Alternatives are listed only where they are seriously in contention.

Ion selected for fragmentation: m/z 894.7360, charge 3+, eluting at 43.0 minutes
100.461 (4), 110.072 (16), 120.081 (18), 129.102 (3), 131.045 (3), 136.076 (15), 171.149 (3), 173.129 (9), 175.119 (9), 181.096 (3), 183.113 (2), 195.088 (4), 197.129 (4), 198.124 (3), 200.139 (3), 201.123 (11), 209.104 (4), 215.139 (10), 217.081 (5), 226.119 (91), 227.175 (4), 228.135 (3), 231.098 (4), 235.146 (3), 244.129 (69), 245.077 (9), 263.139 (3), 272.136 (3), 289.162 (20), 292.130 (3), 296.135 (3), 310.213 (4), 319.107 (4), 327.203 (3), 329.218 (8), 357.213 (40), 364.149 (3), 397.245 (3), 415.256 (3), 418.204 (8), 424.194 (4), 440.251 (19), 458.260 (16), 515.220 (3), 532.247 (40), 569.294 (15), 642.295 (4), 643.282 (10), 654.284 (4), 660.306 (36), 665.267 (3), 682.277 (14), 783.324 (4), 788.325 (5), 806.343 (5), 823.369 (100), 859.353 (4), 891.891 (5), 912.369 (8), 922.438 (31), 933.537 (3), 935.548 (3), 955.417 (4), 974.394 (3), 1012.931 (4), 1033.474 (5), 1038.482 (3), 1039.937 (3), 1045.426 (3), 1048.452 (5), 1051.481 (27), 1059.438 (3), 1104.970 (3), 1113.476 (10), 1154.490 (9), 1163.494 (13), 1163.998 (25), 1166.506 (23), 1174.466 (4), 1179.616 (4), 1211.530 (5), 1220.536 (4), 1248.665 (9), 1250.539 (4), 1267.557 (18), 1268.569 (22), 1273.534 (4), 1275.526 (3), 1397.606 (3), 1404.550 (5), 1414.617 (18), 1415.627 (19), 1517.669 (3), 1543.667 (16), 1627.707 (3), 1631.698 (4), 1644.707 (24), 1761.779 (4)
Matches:
1. [Carbamyl]-SLLTEADAGHTEFTDEVYQNENR (90%)
Formula: C112H168N32O45 | Calculated mass: 2681.1841 Da | Precursor mass error: +0.8 ppm | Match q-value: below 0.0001 | Precursor neutral mass: 2681.186 Da | Order taken from the database: A8-H10
Peaks accounted for:
y1	175.12
y2	289.16
y3	418.20
y4	532.25
y5	660.31
y6	823.37
y7	922.44
y8	1051.48
y9	1166.51
y10	1267.56
y11	1414.62
y12	1543.67
y13	1644.71
y16^2	955.42
y17^2	1012.93
y18^2	1048.45
y20^2	1163.49
b1	131.05
b2	244.13
b3	357.21
b4	458.26
b10	1038.48
b12	1268.57
y2-NH3	272.14
y4-NH3	515.22
y5-H2O	642.30
y5-NH3	643.28
y6-NH3	806.34
y8-H2O	1033.47
y10-NH3	1250.54
y18-NH3^2	1039.94
y20-H2O^2	1154.49
y21-NH3^2	1211.53
b2-H2O	226.12
b4-H2O	440.25
b5-H2O	569.29
a3	329.22
internal-GH	195.09
internal-LT-H2O	197.13
internal-LT	215.14
internal-TD	217.08
internal-LL	227.18
internal-TE	231.10
internal-VY-CO	235.15
internal-DE	245.08
internal-VY	263.14
internal-YQ	292.13
internal-GHT	296.14
internal-FTD	364.15
immonium H	110.07
immonium F	120.08
immonium Y	136.08
y20^2 isotope	1164.00
y11 isotope	1415.63

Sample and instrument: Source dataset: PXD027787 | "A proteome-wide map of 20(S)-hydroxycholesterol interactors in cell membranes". Sample: Mus musculus. Experimental condition: strain: NIH3T3; material: cell lysate; extract: biotinylated 20(S)-hydroxycholesterol probe pulldown. Digestion of the proteins employed trypsin. Fragmentation by HCD.